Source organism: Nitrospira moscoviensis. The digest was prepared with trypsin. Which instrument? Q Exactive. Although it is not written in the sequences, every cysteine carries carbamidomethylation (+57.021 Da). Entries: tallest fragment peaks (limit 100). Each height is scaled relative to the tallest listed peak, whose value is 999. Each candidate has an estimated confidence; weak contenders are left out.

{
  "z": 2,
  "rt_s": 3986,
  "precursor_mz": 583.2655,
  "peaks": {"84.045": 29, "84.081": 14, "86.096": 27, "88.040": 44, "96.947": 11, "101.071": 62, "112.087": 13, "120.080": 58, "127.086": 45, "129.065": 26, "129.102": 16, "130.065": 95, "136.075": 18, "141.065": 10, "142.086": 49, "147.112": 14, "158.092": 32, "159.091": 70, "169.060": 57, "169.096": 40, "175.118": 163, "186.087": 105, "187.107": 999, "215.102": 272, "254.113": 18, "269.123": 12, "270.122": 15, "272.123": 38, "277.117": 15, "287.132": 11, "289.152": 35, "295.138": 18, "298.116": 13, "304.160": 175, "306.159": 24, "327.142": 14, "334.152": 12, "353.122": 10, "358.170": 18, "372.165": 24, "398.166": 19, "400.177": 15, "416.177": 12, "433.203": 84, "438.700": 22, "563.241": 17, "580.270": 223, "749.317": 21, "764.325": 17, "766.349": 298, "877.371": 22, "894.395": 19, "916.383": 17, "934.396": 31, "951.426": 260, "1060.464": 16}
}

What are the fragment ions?
175.118 [y1]; 304.160 [y2]; 433.203 [y3]; 580.270 [y4]; 766.349 [y5]; 951.426 [y7]; 215.102 [b2]; 272.123 [b3]; 400.177 [b4]; 158.092 [y1-NH3]; 287.132 [y2-NH3]; 416.177 [y3-NH3]; 563.241 [y4-NH3]; 749.317 [y5-NH3]; 438.700 [y6-H2O 2+]; 934.396 [y7-NH3]; 254.113 [b3-H2O]; 88.040 [a1]; 187.107 [a2]; 186.087 [int(GQ)]; 277.117 [int(FE)]; 306.159 [int(WF-CO)]; 334.152 [int(WF)]; 372.165 [int(GQW)]; 84.045 [Imm-E-H2O]; 101.071 [Imm-Q]; 112.087 [Imm-R-NH3]; 120.080 [Imm-F]; 159.091 [Imm-W]

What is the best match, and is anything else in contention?
DVGQWFEER
Posterior probability: 99%